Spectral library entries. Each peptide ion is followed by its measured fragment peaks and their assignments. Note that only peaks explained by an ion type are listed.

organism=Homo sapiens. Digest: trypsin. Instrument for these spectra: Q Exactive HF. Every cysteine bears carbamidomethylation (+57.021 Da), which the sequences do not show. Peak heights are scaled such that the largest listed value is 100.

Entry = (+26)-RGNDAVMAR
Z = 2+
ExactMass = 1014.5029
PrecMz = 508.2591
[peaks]
104.053 / 23 imm M
112.087 / 18 imm R-NH3
158.092 / 26 y1-NH3
175.119 / 100 y1
183.124 / 20 b1
229.129 / 29 y2-NH3
360.167 / 20 y3-NH3
377.196 / 22 y3
452.189 / 11 b4-NH3
469.216 / 72 b4
476.264 / 26 y4
499.250 / 8 precursor-H2O++
499.746 / 30 precursor-NH3++
523.226 / 8 b5-NH3
540.250 / 11 b5
547.302 / 75 y5
611.327 / 12 a6
622.298 / 5 b6-NH3
639.317 / 53 b6
662.319 / 19 y6
770.361 / 27 b7
776.367 / 19 y7
813.399 / 25 a8
833.390 / 41 y8
841.388 / 9 b8
Match confidence: good, 90%